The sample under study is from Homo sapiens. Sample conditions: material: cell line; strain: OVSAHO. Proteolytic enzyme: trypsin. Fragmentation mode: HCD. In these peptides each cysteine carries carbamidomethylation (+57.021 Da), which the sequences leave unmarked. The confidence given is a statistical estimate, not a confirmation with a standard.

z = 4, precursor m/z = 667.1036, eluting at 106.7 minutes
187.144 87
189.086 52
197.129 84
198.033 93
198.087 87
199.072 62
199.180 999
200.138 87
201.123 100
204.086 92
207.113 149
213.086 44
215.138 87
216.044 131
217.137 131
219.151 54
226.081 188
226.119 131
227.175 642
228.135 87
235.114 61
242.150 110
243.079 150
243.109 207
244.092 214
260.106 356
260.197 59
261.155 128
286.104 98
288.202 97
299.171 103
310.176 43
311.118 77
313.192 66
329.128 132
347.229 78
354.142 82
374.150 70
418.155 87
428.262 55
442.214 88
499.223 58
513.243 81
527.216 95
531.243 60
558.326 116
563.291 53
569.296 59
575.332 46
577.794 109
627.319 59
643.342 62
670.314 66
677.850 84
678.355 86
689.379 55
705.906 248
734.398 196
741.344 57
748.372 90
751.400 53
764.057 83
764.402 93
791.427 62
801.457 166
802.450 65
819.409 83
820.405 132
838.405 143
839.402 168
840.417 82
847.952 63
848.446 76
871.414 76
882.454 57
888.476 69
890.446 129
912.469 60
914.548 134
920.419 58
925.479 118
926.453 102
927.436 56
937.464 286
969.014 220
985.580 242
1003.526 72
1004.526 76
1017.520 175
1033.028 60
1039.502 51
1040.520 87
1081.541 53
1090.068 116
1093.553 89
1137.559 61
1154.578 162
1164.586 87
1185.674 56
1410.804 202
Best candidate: LLMQNQSSTNHPGASIALSRPSLNK isolated at M+1
Estimated probability: 90%
Lower-ranked matches: -
Modifications: none
Elemental formula: C112H190N36O37S
Monoisotopic mass: 2663.3813 Da
Matched intensity: 35%
Bond coverage: 13 of 24
Protein: SOSS complex subunit C (INIP, Q9NRY2)
Protein positions: 29-53
Taxon: Homo sapiens
Neutral mass: 2664.385 Da (M+1 peak)
Stretches of unproven order: M3-Q4, S8-H11, P12-A14, S15-I16, S19-R20, P21-S22, N24-K25
What each peak is: 261.155 y2 +NK, 558.326 y5 +PSL, 801.457 y7 +SR, 914.548 y8 +L, 985.580 y9 +A, 1185.674 y11 +SI, 1410.804 y14 +PGA, 705.906 y14++, 925.479 y18++, 969.014 y19++ +S, 1033.028 y20++ +Q, 1090.068 y21++ +N, 227.175 b2 +LL, 840.417 b16++, 764.402 b22+++, 1081.541 y21-NH3++, 1093.553 b21-H2O++, 1137.559 b22-NH3++, 199.180 a2, 226.119 internal-PGA, 374.150 internal-MQN, 428.262 internal-ALSR
Probable co-eluting peptide: SSENILTVHEQANVESLK [z=3] - 260.197 y2, 347.229 y3, 418.155 b4, 531.243 b5, 689.379 y6, 888.476 y8, 1017.520 y9, 1154.578 y10